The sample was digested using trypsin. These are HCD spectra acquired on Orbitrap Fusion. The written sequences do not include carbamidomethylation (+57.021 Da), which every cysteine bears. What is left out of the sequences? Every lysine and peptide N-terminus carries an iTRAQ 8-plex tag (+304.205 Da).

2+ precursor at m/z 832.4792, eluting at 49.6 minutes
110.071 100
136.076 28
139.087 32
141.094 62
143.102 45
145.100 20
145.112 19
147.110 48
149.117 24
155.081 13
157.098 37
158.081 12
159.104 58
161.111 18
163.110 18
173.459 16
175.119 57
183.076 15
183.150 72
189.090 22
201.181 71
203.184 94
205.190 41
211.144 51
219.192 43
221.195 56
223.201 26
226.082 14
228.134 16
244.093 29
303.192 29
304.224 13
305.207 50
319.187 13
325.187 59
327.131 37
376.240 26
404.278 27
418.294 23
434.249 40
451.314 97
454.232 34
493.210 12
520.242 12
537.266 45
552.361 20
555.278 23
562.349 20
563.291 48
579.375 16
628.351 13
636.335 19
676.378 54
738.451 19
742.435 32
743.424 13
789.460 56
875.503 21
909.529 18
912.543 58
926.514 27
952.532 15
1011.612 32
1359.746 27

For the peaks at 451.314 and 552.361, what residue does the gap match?
The gap comes to 101.047. The residue that fits is threonine (T), residue mass 101.048.

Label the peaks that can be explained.
451.314 y1 +K, 552.361 y2 +T, 738.451 y3 +W, 875.503 y4 +H, 434.249 b1 +E, 563.291 b2 +E, 676.378 b3 +L, 789.460 b4 +L, 926.514 b5 +H, 110.071 Imm-H

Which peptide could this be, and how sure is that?
1. EELLHWTK [0.99]

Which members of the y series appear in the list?
y1, y2, y3 and y4.

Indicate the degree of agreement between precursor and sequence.
Calculated m/z: 832.4850; error: -7.0 ppm.

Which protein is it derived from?
Titin (A0A8D0P1X1), residues 1986 to 1993; it is shared, with other genes numbering 31.

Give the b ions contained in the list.
b1, b2, b3, b4 and b5.